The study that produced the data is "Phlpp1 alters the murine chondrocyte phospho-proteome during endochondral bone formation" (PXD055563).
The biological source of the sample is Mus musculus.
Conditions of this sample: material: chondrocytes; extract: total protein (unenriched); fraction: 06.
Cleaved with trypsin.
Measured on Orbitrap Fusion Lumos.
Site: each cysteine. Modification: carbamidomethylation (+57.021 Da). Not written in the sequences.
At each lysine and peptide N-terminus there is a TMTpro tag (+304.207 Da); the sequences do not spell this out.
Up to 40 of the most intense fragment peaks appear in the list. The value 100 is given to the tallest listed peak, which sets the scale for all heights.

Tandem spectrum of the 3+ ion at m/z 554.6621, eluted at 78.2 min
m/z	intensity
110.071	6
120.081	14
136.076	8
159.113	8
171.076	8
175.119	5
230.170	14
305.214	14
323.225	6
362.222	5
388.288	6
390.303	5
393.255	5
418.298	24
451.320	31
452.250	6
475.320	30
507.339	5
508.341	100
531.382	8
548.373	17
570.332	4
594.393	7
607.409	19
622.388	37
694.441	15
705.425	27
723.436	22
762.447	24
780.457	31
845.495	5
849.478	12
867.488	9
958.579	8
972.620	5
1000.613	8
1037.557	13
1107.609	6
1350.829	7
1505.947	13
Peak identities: Imm-F (120.081) | whole tag (305.214) | a(1) (390.303) | b(1) (418.298) | y(1) (451.320) | b(2) (475.320) | y(2) (508.341) | a(3) (594.393) | y(3) (607.409) | b(3) (622.388) | y(4) (694.441) | b(4)-H2O (705.425) | b(4) (723.436) | b(5)-H2O (762.447) | b(5) (780.457) | b(6)-H2O (849.478) | b(6) (867.488) | b(8)-H2O (1037.557)
Best candidate: LGFTGSTSVGK
Conf.: 0.99
Mods: only the fixed ones | Mass error: -0.0 ppm | Explained intensity: 73% | From protein: Mitochondrial 10-formyltetrahydrofolate dehydrogenase (Aldh1l2, Q8K009) | Species: Mus musculus | Order not fixed by the main ion series: none